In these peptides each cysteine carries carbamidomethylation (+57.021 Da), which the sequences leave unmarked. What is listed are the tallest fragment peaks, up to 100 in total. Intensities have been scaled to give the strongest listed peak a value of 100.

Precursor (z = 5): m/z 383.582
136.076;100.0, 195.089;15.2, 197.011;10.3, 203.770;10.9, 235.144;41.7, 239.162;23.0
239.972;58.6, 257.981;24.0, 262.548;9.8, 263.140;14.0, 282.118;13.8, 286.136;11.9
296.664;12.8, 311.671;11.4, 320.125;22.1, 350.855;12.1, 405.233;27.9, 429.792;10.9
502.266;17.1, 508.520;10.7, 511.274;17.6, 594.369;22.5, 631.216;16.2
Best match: YVGHSM[+15.9949]SDPDSQYRKK
Probability correct: 0.90
Modified residues: oxidation on M6 | Matched intensity: 52% | Bond coverage: 4 of 15 | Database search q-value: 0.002 | Precursor neutral mass: 1912.874 Da
Identified fragments: [(136.076, "imm Y"), (195.089, "int. GH"), (235.144, "a2"), (263.140, "b2"), (282.118, "int. GHS"), (405.233, "y6²⁺"), (502.266, "y8-H2O²⁺"), (511.274, "y8²⁺"), (594.369, "y4")]

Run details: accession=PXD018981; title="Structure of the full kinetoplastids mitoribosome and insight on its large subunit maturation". The study covers Leishmania tarentolae and Trypanosoma cruzi cruzi. The peptides result from digestion with trypsin. Mass spectrometer used: Q Exactive.